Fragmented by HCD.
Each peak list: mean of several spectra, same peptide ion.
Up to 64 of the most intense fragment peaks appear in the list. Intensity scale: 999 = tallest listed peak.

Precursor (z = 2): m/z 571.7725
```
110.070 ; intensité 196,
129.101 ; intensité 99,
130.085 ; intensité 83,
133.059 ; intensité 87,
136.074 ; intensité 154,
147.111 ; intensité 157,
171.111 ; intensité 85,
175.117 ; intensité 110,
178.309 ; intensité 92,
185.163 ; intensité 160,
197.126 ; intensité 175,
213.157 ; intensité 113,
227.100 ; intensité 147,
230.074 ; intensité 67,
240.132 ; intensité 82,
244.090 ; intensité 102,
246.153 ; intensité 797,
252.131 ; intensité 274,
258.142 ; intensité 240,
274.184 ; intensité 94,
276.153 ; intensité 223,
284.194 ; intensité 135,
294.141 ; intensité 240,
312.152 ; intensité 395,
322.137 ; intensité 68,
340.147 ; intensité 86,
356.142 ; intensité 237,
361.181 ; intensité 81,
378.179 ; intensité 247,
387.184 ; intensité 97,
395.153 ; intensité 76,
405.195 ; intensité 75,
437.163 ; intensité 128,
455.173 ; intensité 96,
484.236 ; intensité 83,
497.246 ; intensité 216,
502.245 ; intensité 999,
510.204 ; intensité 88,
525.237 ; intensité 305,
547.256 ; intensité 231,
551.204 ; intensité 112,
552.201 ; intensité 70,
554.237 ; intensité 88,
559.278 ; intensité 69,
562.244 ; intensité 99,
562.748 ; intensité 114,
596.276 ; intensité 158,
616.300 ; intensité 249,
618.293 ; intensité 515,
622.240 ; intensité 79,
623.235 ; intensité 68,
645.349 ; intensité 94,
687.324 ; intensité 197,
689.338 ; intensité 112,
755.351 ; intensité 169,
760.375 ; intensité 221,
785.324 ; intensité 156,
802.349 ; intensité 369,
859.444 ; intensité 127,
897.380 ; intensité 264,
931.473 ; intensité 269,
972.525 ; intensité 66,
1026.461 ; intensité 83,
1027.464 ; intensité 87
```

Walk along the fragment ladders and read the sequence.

The precursor appears at m/z 571.7725 with charge 2+; its neutral mass is 1141.530 Da.

With water plus a proton (19.018) as the starting point, the y ladder from the C-terminus reads:
y1 175.117: +156.099 = R
y2 246.153: +71.036 = A
y3 361.181: +115.028 = D
y4 547.256: +186.075 = W
y5 618.293: +71.037 = A
y6 755.351: +137.058 = H
MH+ exceeds the last y ion by 387.19, corresponding to residues not identified by this step

Here is the b series, read from the N-terminus and starting from a proton (1.007):
b? 525.237: +524.230 = residues not identified by this step
b? 596.276: +71.039 = A
b? 897.380: +301.104 = possibly D + W
MH+ minus water minus the last b ion: 227.15 = possibly A + R, or K + V

Putting the steps together: (387.19 Da)HAWDAR. This is not a full sequence.

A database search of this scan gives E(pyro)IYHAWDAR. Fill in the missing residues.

E(pyro)IY accounts for the 387.19 gap (calc. 387.179).
The peptide's calculated mass is 1141.530 Da.

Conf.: almost certain
Ion assignments:
  175.117 y1
  246.153 y2
  361.181 y3
  547.256 y4
  618.293 y5
  755.351 y6
  378.179 y6++
  525.237 b4
  596.276 b5
  897.380 b7
  197.126 a2
  497.246 a4
  510.204 HAWD internal
  110.070 imm(H)
  136.074 imm(Y)